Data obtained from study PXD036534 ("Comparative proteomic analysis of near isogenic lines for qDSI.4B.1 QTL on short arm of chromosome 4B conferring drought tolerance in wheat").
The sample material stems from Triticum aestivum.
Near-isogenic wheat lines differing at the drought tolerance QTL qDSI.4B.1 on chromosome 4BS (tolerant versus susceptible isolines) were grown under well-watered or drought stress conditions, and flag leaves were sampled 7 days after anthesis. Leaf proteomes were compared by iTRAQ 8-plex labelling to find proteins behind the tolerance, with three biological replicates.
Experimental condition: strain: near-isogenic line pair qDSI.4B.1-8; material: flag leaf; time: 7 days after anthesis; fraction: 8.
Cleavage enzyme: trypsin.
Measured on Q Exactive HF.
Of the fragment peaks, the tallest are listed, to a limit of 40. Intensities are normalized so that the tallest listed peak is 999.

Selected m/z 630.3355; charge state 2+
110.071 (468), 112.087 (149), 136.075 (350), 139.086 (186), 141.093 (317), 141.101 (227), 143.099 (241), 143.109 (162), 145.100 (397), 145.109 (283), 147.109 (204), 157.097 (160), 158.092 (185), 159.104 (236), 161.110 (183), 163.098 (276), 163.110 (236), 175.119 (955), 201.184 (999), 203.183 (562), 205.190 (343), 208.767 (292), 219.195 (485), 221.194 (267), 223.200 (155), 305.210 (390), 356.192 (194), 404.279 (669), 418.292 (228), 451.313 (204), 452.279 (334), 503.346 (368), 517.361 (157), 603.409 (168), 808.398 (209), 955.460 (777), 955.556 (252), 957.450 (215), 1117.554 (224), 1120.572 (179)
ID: [+304.2054]-FTQEFQR (prob. 0.90)
Mods: an iTRAQ 8-plex tag on the N-terminus
Formula: C50[13C]7H86N15[15N]O16
Precursor error: -3.8 ppm
Explained intensity: 17%
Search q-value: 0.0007
Precursor neutral mass: 1258.656 Da
Peak annotations: imm R-NH3 = 112.087, y_1-NH3 = 158.092, y_1 = 175.119, whole tag = 305.210, b_1 = 452.279, y_6 = 808.398